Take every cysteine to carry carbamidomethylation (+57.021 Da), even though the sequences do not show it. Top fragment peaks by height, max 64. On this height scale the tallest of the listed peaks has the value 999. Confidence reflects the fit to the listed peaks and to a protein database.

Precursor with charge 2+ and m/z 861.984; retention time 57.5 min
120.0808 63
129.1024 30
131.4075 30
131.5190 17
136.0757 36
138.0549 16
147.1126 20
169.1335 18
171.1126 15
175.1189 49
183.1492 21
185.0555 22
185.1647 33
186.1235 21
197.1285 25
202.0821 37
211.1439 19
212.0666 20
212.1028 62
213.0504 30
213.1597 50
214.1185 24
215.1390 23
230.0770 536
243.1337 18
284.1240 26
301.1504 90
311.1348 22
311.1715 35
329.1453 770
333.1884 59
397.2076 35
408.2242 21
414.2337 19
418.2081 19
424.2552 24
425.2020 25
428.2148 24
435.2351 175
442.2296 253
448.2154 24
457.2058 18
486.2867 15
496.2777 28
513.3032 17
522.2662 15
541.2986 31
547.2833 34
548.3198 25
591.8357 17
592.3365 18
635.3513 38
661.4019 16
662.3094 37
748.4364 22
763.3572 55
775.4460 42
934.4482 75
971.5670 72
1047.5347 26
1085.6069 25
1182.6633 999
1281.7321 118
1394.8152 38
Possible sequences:
  DNVLVPNPVNLIPYR (99%)
Modifications: none | Chemical formula: C79H127N21O22 | Explained intensity: 85% | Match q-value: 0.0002 | Protein match: Phage protein (RIL182_01006, A0AAQ2UC21) | Residues: 168-182 | Measured neutral mass: 1721.953 Da | Residues whose order the peaks leave open: D1-N2, P8-V9, P13-Y14
Annotated peaks: 136.0757 = imm(Y); 169.1335 = int(VP-CO); 175.1189 = y1; 183.1492 = int(IP-CO); 185.1647 = int(VL-CO); 186.1235 = int(NV-CO); 197.1285 = int(VP); 202.0821 = a2; 211.1439 = int(IP); 212.0666 = b2-H2O; 212.1028 = int(PN); 213.0504 = b2-NH3; 213.1597 = int(VL); 214.1185 = int(NV); 230.0770 = b2; 301.1504 = a3; 311.1348 = b3-H2O; 311.1715 = int(VPN); 329.1453 = b3; 408.2242 = int(VPNP); 414.2337 = a4; 418.2081 = y3-NH3; 424.2552 = int(LVPN); 425.2020 = b4-NH3; 435.2351 = y3; 442.2296 = b4; 486.2867 = y8++; 513.3032 = a5; 522.2662 = int(PNPVN); 541.2986 = b5; 548.3198 = y4; 591.8357 = y10++; 592.3365 = y10++ 13C; 635.3513 = int(PNPVNL); 661.4019 = y5; 775.4460 = y6; 971.5670 = y8; 1085.6069 = y9; 1182.6633 = y10; 1281.7321 = y11; 1394.8152 = y12

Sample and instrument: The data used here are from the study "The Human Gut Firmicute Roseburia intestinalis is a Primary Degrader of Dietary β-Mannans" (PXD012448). The biological source of the sample is Roseburia intestinalis L1-82. Recorded for this sample: strain: L1-82; genome: PRJNA30005; medium: YCFA with 0.5% acetylated galactoglucomannan; time: mid-exponential phase. Protease: trypsin. Setup: Q Exactive, HCD.